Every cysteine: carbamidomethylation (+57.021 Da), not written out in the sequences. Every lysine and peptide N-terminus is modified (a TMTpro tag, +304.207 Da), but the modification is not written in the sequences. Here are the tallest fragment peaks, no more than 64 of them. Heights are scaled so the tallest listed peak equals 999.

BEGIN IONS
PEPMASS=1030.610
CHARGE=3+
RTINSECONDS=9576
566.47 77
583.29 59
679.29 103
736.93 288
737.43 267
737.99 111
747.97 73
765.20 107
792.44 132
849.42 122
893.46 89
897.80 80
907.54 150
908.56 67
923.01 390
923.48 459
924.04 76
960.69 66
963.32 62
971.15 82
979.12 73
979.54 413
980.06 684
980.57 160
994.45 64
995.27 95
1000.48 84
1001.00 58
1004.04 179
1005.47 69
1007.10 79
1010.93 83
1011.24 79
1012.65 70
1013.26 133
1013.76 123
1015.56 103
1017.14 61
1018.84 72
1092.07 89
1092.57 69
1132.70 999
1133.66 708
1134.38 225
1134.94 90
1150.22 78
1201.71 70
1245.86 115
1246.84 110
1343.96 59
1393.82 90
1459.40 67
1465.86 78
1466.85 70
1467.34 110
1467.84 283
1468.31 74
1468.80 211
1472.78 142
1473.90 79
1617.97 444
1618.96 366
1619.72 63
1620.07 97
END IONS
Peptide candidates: {"TCLITFKPGAFIPGAPVQPVVLR": 0.90}
Formula: C133[13C]14H239N31[15N]4O34S
Theoretical neutral mass: 3088.8120 Da
Cleavages seen: 9 of 22
Protein: Lysophosphatidylcholine acyltransferase 1 (LPCAT1, Q8NF37)
Location: 215-237
Precursor neutral mass: 3088.808 Da
Assigned peaks:
1132.70	y11
1133.66	y11 iso1
980.06	b12^2
923.48	b11^2
1617.97	y16
1618.96	y16 iso1
736.93	b7^2
907.54	y8
1472.78	b7
792.44	b4
849.42	b10^2
1245.86	y12
1246.84	y12 iso1
679.29	b3
893.46	b5
1092.07	b15^2
1473.90	b7 iso1
1012.65	a6
908.56	y8 iso1
960.69	y9-H2O
583.29	y5

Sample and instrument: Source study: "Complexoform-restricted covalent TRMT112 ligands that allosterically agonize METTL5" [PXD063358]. Source species: Homo sapiens. Sample conditions: strain: Ramos; material: cells; extract: streptavidin enrichment of probe-labelled proteins (protein-directed ABPP); method: TMT multiplex, MS3, Orbitrap; multiplexed conditions: DMSO or competitors FWG-1A, FWG-1B, FWG-2A, FWG-2B (50 µM, 3 h) followed by alkyne probes FWG-3A, FWG-3B, FWG-4A, FWG-4B (10 µM, 1 h); fraction: 03. Cleavage enzyme: trypsin. The data were collected using CID fragmentation. Expect fragment mass errors of up to 0.5 m/z.